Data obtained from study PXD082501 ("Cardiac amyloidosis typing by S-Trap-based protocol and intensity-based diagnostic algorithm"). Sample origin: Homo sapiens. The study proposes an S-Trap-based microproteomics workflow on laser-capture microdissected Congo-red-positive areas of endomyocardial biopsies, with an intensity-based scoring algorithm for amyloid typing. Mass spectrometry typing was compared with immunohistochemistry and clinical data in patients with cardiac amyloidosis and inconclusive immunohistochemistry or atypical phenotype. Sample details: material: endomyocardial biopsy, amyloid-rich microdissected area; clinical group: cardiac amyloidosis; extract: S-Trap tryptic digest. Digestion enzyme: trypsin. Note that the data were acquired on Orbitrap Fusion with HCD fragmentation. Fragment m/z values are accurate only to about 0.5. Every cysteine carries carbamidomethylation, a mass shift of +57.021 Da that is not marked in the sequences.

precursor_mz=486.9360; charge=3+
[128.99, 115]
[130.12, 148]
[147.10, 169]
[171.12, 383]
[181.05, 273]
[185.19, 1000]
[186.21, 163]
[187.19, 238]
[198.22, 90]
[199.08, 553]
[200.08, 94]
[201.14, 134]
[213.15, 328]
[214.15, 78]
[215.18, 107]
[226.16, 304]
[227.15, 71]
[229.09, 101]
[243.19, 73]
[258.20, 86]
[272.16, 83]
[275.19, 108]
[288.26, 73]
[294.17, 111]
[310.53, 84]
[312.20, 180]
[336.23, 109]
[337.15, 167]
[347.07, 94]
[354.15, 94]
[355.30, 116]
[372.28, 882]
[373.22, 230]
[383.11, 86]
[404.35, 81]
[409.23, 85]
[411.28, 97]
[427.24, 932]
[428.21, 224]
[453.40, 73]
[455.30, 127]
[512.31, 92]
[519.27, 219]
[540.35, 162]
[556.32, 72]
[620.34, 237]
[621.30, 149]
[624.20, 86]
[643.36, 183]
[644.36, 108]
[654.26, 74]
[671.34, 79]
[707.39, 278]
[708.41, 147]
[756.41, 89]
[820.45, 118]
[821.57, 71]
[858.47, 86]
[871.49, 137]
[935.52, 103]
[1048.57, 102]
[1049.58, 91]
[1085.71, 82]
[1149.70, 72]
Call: VLPTIDLSTM[Oxidation]PQK
Probability: 0.99
Competing matches: nothing close
PTMs: oxidation on M10; Share of listed intensity explained: 39%; Bonds covered: 11 of 12; From protein: Titin (TTN, Q8WZ42); Location: 30661-30673; Species: Homo sapiens; Order not fixed by the main ion series: V1-L2
Annotated peaks:
[128.99, 115] (?)
[130.12, 148] (y_1-17)
[147.10, 169] (y_1)
[171.12, 383] (?)
[181.05, 273] (?)
[185.19, 1000] (a_2)
[186.21, 163] (?)
[187.19, 238] (?)
[198.22, 90] (?)
[199.08, 553] (?)
[200.08, 94] (?)
[201.14, 134] (?)
[213.15, 328] (b_2)
[214.15, 78] (?)
[215.18, 107] (?)
[226.16, 304] (?)
[227.15, 71] (?)
[229.09, 101] (?)
[243.19, 73] (?)
[258.20, 86] (y_2-17)
[272.16, 83] (?)
[275.19, 108] (y_2)
[288.26, 73] (?)
[294.17, 111] (?)
[310.53, 84] (?)
[312.20, 180] (?)
[336.23, 109] (?)
[337.15, 167] (?)
[347.07, 94] (?)
[354.15, 94] (y_6^2 or y_3-18)
[355.30, 116] (?)
[372.28, 882] (y_3)
[373.22, 230] (y_3+i)
[383.11, 86] (?)
[404.35, 81] (?)
[409.23, 85] (?)
[411.28, 97] (b_4)
[427.24, 932] (?)
[428.21, 224] (?)
[453.40, 73] (?)
[455.30, 127] (?)
[512.31, 92] (?)
[519.27, 219] (y_4)
[540.35, 162] (?)
[556.32, 72] (?)
[620.34, 237] (y_5)
[621.30, 149] (?)
[624.20, 86] (?)
[643.36, 183] (?)
[644.36, 108] (?)
[654.26, 74] (?)
[671.34, 79] (y_12-18^2)
[707.39, 278] (y_6)
[708.41, 147] (y_6+i)
[756.41, 89] (?)
[820.45, 118] (y_7)
[821.57, 71] (?)
[858.47, 86] (?)
[871.49, 137] (?)
[935.52, 103] (y_8)
[1048.57, 102] (y_9)
[1049.58, 91] (?)
[1085.71, 82] (?)
[1149.70, 72] (y_10)